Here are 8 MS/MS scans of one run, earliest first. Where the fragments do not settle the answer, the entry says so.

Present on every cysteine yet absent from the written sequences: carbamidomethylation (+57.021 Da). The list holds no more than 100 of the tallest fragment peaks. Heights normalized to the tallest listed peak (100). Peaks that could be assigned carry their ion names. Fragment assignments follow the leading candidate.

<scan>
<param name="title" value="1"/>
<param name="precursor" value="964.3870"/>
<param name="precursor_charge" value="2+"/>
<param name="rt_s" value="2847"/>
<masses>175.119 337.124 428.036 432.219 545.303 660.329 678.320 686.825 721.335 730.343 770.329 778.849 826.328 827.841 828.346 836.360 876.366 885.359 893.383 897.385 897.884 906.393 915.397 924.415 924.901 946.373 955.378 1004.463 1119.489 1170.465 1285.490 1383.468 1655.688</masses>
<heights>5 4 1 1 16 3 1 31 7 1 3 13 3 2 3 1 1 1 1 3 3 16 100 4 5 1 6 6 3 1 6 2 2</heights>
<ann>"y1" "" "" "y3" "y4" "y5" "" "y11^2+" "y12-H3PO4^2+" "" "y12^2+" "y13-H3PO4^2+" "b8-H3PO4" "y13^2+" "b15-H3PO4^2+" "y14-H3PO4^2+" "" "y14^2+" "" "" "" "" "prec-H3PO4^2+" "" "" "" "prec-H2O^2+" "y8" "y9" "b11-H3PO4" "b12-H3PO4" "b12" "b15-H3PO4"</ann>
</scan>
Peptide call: GTDDS[Phospho]PRDSQEDLQER
Match confidence: very high, 99%
Chemical formula: C71H115N24O37P; Share of listed intensity explained: 84%; From protein: Transcription elongation factor A like 5 (TCEAL5, F6XD25); Stretches of unproven order: G1-T2, P6-R7, S9-E11, Q14-E15

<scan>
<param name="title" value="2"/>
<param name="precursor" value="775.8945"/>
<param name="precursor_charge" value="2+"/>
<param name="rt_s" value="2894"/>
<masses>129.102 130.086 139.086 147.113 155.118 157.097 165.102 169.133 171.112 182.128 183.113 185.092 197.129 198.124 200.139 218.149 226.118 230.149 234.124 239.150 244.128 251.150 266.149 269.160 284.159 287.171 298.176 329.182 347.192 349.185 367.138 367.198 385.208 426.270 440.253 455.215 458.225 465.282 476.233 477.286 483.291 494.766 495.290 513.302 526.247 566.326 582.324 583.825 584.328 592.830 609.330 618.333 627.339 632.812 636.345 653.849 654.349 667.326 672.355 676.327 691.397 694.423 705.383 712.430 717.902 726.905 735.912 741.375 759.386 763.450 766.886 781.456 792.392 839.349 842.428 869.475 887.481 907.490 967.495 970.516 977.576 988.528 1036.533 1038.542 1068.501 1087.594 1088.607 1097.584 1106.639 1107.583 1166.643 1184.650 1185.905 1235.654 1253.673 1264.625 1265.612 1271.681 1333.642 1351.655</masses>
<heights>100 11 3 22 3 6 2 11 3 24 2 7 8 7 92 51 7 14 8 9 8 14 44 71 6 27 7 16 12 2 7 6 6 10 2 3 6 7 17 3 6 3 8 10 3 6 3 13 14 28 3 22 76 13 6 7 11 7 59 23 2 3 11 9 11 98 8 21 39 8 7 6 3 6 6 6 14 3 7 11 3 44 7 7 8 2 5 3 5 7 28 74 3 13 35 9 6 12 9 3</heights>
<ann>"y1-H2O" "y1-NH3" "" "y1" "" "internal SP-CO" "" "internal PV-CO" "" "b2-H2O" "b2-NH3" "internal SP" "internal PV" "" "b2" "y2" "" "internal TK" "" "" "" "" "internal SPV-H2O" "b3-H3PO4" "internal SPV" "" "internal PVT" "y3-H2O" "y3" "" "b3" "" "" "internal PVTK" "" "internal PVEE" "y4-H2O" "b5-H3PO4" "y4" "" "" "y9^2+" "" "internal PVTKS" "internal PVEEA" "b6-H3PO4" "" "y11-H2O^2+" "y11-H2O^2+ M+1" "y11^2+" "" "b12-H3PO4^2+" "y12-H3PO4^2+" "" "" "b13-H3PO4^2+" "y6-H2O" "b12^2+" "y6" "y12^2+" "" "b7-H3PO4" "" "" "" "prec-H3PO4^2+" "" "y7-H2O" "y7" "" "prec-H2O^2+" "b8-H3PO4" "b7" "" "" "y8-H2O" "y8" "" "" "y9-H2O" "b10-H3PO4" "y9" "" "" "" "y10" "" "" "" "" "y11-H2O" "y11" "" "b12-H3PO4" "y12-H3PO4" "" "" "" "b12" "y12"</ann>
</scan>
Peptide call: AKS[Phospho]PVTKSPVEEAK
Match confidence: high, 90%
Not ruled out: AKSPVTKS[Phospho]PVEEAK [very low, 5%]
The fragments leave the site open.
Chemical formula: C64H112N17O25P; Share of listed intensity explained: 81%; Stretches of unproven order: A1-K2, P9-V10

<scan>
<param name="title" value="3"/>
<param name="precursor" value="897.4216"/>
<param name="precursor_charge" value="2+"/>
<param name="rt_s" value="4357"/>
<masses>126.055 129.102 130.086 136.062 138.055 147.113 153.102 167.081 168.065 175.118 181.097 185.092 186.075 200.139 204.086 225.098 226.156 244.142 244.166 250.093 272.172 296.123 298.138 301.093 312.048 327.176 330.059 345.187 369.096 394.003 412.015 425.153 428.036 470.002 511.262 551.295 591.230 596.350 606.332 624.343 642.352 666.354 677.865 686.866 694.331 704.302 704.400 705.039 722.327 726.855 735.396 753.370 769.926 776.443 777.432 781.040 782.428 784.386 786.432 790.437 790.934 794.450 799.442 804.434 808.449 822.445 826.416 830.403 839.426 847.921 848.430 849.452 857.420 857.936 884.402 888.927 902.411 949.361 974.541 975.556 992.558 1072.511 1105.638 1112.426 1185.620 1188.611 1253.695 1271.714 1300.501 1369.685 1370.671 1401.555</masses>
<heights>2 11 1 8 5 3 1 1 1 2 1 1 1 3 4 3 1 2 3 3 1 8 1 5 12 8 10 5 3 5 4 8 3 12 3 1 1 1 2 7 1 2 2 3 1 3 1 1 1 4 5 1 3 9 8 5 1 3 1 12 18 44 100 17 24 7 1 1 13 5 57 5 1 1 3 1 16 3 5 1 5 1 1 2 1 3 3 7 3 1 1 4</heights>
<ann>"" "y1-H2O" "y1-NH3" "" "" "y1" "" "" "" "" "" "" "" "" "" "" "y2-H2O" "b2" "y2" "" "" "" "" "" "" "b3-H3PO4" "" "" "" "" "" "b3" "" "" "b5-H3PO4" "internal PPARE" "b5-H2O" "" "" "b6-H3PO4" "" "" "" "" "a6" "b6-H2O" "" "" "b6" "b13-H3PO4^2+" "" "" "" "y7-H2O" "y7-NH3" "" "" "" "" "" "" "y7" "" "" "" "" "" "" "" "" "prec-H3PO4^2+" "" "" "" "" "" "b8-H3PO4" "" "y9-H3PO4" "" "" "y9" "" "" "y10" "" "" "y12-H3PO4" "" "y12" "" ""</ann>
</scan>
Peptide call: SRT[Phospho]PSLPT[Phospho]PPAREPK
Match confidence: low, 50%
Not ruled out: S[Phospho]RTPSLPT[Phospho]PPAREPK [low, 45%]
The fragments leave the site open.
From protein: Microtubule-associated protein tau (MAPT, P57786)

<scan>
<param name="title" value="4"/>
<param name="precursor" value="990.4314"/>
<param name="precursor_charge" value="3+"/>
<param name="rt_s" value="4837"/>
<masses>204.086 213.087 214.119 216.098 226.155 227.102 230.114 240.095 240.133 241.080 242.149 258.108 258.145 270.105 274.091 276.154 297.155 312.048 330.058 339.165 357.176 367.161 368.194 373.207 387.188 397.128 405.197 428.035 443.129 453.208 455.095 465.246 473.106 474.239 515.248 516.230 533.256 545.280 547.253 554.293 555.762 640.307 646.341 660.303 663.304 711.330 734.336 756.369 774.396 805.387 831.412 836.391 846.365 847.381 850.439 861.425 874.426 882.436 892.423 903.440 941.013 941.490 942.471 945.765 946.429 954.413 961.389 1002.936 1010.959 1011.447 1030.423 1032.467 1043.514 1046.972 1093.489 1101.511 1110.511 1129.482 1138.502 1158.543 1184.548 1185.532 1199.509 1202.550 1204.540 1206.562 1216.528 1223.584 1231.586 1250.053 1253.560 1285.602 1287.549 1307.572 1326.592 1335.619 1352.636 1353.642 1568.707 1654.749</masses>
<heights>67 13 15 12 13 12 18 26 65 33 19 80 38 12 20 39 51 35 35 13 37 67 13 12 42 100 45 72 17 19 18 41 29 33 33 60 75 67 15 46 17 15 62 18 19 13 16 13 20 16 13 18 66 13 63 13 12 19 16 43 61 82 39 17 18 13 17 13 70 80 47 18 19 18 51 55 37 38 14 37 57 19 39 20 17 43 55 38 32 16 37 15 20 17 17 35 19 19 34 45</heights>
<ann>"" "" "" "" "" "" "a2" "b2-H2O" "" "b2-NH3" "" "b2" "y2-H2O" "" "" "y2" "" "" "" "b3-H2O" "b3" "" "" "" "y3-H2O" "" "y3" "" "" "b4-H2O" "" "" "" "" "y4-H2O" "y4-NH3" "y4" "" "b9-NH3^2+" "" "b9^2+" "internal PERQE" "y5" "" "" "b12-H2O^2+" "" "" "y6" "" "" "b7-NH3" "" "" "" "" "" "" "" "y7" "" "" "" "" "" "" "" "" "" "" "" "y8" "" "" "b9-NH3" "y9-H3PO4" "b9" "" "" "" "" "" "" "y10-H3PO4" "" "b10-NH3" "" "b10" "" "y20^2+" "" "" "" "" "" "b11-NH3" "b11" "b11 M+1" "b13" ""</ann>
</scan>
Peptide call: QEVNPERQEIESETTS[Phospho]EEQIQEEK
Match confidence: high, 85%
Not ruled out: QEVNPERQEIESETT[Phospho]SEEQIQEEK [very low, 10%]
The fragments leave the site open.
Chemical formula: C117H190N33O55P; Share of listed intensity explained: 35%; Stretches of unproven order: Q1-E2, P5-E9, S12-E13, T14-S16, E23-K24

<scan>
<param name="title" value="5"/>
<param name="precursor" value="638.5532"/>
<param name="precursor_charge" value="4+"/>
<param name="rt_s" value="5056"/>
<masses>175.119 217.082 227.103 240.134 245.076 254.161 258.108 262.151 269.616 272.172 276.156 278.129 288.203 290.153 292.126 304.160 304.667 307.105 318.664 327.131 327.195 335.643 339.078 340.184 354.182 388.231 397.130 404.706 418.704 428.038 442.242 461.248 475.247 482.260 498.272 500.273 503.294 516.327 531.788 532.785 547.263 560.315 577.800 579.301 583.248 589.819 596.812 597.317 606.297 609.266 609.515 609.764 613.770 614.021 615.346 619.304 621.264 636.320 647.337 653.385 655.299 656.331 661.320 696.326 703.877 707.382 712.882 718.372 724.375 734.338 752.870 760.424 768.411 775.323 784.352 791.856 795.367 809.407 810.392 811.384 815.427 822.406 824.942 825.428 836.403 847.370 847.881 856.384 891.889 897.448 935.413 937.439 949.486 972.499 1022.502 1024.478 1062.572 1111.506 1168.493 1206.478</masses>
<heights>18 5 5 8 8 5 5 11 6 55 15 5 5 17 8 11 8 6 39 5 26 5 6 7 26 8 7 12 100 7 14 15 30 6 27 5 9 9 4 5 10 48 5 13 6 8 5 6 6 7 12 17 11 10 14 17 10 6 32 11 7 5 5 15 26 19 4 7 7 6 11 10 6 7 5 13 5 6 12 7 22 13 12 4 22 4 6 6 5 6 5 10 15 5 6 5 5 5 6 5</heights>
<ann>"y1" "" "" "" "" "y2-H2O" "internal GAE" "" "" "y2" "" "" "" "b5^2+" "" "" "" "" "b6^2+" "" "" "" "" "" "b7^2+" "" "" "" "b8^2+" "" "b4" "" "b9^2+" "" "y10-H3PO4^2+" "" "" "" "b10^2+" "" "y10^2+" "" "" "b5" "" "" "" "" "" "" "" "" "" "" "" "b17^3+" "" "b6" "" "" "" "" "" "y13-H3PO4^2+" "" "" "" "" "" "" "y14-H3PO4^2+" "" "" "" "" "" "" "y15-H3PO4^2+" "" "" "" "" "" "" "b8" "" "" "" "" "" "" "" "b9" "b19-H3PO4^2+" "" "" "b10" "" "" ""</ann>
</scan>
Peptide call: ARVDHGAEIITQS[Phospho]PGRSSVAS[Phospho]PR
Match confidence: high, 90%
Not ruled out: ARVDHGAEIIT[Phospho]QSPGRSSVAS[Phospho]PR [very low, 5%]
The fragments leave the site open.
Chemical formula: C99H169N35O40P2; Share of listed intensity explained: 39%; Stretches of unproven order: A1-D4, T11-S13, P14-S17, S18-S21

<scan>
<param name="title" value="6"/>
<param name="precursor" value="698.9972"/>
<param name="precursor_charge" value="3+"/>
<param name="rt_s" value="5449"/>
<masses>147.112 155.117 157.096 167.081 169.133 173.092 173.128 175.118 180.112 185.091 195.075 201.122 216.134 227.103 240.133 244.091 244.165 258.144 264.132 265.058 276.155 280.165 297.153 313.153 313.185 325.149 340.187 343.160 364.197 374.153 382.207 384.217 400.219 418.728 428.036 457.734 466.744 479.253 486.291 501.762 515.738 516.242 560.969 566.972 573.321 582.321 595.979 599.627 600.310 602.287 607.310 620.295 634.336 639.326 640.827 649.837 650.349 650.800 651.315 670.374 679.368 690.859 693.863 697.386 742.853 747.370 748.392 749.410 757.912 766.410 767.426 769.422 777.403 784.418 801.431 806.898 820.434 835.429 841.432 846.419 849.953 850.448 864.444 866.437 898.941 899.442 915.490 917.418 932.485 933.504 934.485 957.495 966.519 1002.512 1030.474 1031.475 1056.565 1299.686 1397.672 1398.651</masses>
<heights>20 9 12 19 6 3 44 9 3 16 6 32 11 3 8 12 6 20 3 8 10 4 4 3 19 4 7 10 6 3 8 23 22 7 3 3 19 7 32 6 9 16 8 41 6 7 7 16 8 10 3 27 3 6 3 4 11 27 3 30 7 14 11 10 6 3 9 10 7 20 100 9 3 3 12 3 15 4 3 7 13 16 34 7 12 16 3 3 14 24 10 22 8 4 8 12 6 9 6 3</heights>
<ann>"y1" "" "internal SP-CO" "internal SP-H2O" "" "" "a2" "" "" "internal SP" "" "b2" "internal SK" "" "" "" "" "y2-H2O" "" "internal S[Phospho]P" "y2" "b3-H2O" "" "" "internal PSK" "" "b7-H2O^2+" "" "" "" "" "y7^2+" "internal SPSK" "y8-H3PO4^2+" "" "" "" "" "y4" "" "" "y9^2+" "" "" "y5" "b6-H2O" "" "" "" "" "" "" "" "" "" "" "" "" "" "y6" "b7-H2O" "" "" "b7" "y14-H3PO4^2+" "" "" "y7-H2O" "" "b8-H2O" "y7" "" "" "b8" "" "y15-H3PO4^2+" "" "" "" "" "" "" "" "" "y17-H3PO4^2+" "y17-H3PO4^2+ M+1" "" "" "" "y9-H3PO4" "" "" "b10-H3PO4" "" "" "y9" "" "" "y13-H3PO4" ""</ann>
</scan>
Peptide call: LSPSKSPSLS[Phospho]PS[Phospho]PPSPLEK
Match confidence: high, 95%
Chemical formula: C86H145N21O35P2; Share of listed intensity explained: 51%; Stretches of unproven order: L1-S2, P3-P7, L9-S10, P11-S12, P16-L17

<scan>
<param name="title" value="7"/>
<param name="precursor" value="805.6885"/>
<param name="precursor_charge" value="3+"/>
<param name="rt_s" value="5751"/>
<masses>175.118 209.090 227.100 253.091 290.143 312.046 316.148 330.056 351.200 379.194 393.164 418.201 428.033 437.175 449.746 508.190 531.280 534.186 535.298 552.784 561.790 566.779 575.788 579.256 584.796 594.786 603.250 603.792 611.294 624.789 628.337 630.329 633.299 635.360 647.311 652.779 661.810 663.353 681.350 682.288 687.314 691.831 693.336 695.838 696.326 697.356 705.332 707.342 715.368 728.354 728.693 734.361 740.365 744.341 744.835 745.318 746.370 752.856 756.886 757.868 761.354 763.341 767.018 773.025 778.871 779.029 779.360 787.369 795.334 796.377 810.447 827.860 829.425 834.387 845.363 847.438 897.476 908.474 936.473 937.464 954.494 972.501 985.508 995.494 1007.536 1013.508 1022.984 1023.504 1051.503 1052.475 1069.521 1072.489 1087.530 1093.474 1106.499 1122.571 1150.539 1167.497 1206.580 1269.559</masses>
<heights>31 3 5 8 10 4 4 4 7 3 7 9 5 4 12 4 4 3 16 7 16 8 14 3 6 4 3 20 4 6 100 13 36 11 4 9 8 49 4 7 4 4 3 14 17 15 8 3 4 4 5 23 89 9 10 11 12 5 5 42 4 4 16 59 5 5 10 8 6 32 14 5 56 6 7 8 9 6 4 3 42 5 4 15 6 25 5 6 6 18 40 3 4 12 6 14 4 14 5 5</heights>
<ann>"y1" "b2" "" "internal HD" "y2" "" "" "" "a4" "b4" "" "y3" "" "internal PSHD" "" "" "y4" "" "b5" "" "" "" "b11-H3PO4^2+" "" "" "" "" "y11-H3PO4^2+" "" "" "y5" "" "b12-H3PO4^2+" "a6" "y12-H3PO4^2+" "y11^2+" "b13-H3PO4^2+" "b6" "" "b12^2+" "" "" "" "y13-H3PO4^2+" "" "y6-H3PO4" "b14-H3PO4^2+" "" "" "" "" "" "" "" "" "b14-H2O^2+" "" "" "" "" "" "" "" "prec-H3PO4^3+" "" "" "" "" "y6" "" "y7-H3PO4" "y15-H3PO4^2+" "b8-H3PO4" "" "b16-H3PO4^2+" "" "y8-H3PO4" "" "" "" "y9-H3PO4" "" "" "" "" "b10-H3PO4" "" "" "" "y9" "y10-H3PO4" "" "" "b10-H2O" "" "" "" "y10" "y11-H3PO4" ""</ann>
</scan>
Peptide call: [Gln->pyro-Glu]-QPGLRQPS[Phospho]PSHDGSLS[Phospho]PLQDR
Match confidence: very high, 98%
Chemical formula: C95H153N31O39P2; Share of listed intensity explained: 56%; Stretches of unproven order: Q1-P2, G3-L4, P7-S10, G13-L15

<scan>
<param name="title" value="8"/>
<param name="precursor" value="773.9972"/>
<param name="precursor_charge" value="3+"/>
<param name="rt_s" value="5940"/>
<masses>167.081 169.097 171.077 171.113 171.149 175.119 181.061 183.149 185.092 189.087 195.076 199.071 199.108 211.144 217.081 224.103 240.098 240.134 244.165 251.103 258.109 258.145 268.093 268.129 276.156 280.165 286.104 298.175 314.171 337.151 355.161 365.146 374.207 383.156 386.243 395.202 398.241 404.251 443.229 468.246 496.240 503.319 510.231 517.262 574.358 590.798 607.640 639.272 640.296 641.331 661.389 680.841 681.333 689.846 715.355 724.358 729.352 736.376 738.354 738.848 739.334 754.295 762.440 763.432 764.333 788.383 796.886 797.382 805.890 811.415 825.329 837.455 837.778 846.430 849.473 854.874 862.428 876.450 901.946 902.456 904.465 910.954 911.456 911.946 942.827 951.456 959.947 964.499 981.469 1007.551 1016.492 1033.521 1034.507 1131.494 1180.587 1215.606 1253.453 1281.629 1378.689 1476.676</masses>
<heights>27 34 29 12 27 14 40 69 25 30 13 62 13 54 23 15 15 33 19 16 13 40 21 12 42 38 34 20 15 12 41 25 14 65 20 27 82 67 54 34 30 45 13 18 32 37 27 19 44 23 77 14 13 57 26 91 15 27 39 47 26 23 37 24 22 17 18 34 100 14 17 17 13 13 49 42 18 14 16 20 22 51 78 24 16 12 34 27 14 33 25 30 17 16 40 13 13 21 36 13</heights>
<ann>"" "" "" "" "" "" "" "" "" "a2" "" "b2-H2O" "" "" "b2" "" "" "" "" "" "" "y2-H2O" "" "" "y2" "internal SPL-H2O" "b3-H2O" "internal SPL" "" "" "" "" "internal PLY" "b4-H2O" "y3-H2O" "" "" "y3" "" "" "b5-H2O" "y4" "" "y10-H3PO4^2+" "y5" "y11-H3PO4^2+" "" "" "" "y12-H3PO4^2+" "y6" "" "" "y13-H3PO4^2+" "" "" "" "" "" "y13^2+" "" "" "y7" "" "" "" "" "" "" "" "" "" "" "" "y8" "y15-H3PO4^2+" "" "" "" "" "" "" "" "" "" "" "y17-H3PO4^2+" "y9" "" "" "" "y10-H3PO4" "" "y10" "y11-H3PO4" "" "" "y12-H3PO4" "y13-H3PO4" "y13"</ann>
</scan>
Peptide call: ESSPLYS[Phospho]PTFS[Phospho]DSTSAVKEK
Match confidence: high, 95%
Chemical formula: C94H148N22O42P2; Share of listed intensity explained: 39%; Stretches of unproven order: E1-S2, S3-S7, P8-F10, E19-K20

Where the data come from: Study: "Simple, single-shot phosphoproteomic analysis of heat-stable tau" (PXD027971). Organisms in this study: Macaca mulatta and Rattus norvegicus. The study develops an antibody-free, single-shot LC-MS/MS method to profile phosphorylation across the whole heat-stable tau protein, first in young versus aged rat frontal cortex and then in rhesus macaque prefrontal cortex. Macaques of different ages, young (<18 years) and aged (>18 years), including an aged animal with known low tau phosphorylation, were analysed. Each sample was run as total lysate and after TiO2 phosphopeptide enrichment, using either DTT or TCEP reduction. Conditions of this sample: material: dorsolateral prefrontal cortex; time: 28.6 years of age; age group: aged; extract: heat-stable fraction, TiO2 phosphopeptide enrichment. Proteins were digested with trypsin. The data come from Q Exactive.